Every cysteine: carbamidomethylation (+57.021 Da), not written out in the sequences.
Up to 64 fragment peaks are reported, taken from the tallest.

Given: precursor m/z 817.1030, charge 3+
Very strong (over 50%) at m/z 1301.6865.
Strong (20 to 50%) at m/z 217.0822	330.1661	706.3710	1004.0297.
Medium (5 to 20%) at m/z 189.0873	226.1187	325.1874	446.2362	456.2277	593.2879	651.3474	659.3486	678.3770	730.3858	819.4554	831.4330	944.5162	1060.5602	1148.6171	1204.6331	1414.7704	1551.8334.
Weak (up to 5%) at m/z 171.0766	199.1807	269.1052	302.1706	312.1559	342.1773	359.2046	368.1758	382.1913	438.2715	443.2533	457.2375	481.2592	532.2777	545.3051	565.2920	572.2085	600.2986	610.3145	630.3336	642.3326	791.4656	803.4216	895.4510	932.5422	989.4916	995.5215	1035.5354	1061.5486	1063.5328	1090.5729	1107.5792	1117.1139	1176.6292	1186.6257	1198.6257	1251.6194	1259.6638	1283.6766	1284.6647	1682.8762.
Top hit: SEILPQVMHLPPYLTANVSPSR
Chance of being right: 0.99
Other possibilities: n/a
Mods: none | Error: +1.5 ppm | Matched intensity: 85% | Bonds covered: 16 of 21 | Protein: HYDIN/VesB/CFA65-like Ig-like domain-containing protein (PBR_1633, D8DVM6) | Species: Segatella baroniae | Order not fixed by the main ion series: S1-E2, P5-V7, P20-R22
Annotated peaks: a2 = 189.0873 | b2 = 217.0822 | PQ internal = 226.1187 | MH internal = 269.1052 | a3 = 302.1706 | b3-H2O = 312.1559 | PQV internal = 325.1874 | b3 = 330.1661 | y3-NH3 = 342.1773 | y3 = 359.2046 | VMH internal = 368.1758 | MHL internal = 382.1913 | LPQV internal = 438.2715 | b4 = 443.2533 | y4 = 446.2362 | PQVM internal = 456.2277 | VMHL internal = 481.2592 | y5 = 545.3051 | PQVMH internal = 593.2879 | y12^2 = 651.3474 | y6 = 659.3486 | PQVMHL internal = 706.3710 | y7 = 730.3858 | y8 = 831.4330 | y9 = 944.5162 | y18-NH3^2 = 995.5215 | y18^2 = 1004.0297 | b9 = 1035.5354 | y10 = 1107.5792 | y20^2 = 1117.1139 | b10 = 1148.6171 | y11-H2O = 1186.6257 | y11 = 1204.6331 | y12-H2O = 1283.6766 | y12-NH3 = 1284.6647 | y12 = 1301.6865 | y13 = 1414.7704 | y14 = 1551.8334 | y15 = 1682.8762

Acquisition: Origin (species): Segatella baroniae B14. The sample: strain: B14; material: cells; medium: M2-B. Proteolysis was carried out with trypsin. Precursors were fragmented using HCD; instrument: Q Exactive HF.